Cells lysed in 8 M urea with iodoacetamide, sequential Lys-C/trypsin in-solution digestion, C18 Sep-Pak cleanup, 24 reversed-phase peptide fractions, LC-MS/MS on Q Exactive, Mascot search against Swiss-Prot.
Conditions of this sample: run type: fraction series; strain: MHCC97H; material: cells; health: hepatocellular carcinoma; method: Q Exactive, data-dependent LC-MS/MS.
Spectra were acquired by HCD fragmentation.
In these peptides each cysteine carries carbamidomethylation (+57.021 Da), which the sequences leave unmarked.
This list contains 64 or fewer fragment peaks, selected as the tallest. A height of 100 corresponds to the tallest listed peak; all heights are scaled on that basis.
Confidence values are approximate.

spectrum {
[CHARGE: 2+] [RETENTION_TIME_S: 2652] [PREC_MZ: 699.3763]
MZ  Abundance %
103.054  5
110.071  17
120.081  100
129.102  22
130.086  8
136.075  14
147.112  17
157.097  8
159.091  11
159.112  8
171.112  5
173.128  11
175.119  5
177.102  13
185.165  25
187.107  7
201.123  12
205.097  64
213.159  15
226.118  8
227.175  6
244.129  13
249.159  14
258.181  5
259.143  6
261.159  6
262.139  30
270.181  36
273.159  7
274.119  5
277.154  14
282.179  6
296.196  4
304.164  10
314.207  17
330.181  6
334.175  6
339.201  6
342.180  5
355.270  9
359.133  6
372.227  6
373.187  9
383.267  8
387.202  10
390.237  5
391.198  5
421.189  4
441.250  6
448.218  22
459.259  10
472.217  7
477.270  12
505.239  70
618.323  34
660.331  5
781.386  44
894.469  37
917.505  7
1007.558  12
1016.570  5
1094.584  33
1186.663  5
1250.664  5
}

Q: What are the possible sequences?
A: FGVSLLYIGWDK - secure

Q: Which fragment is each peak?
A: {"immonium F": 120.081, "y1-H2O": 129.102, "y1-NH3": 130.086, "immonium Y": 136.075, "y1": 147.112, "internal-GV": 157.097, "immonium W": 159.091, "internal-VS-CO": 159.112, "internal-IG": 171.112, "internal-SL-CO": 173.128, "a2": 177.102, "internal-VS": 187.107, "internal-SL": 201.123, "b2": 205.097, "internal-LL": 227.175, "y2-H2O": 244.129, "internal-LY-CO": 249.159, "y2": 262.139, "internal-LY": 277.154, "internal-SLL-H2O": 296.196, "b3": 304.164, "internal-SLL": 314.207, "internal-YIG": 334.175, "internal-GWD": 359.133, "b4-H2O": 373.187, "internal-LLY": 390.237, "b4": 391.198, "y3": 448.218, "internal-IGWD": 472.217, "internal-SLLY": 477.270, "y4": 505.239, "y5": 618.323, "y6": 781.386, "y7": 894.469, "y8": 1007.558, "y9": 1094.584, "y11": 1250.664}

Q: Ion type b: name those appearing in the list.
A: b2, b3 and b4.

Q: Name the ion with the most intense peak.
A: The peak at m/z 120.081 is immonium F: the immonium ion of phenylalanine.

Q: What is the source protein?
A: Proteasome subunit alpha type-4 (PSMA4, P25789), residues 130 to 141.